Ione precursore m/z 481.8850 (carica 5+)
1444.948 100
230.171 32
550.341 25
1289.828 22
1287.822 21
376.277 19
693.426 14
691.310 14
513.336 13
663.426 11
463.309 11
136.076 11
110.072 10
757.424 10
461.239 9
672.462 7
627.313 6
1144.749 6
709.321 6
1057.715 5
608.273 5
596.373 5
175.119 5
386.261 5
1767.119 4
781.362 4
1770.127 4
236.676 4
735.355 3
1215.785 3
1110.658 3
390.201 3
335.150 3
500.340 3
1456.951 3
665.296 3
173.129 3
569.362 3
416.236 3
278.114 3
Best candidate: [TMT6plex]-KAASLK[TMT6plex]SNYNLPM[Oxidation]HK[TMT6plex]
Assignment confidence: fair, 75%
Lower-ranked matches: K[TMT6plex]AASLK[TMT6plex]SNYNLPM[Oxidation]HK[TMT6plex] [speculative, 10%]
These differ only in where the modification sits.
Protein match: Large ribosomal subunit protein uL4 (RPL4, P36578)
Residues: 269-283
Taxon: Homo sapiens
Ion assignments (top candidate): 110.07 is imm H, 136.08 is imm Y, 230.17 is cleaved tag, 376.28 is y1, 500.34 is b3, 513.34 is y2, 569.36 is b4-18, 596.37 is y3-64, 693.43 is y4-64, 757.42 is y4, 1057.72 is b6, 1144.75 is b7

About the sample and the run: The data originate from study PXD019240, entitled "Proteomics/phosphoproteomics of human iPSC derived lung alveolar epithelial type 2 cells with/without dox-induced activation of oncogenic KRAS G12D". Organism: Homo sapiens. Sample details: strain: iPSC line with NKX2-1 GFP and SFTPC tdTomato reporters; material: iPSC-derived alveolar epithelial type 2 cells; genotype: doxycycline-inducible KRAS G12D in AAVS1; extract: whole proteome; tmt mix: doxycycline vs vehicle. Protein digestion was performed with trypsin. The instrument used was Q Exactive HF-X. Fragment peaks have been charge-reduced to 1+ wherever their charge could be determined.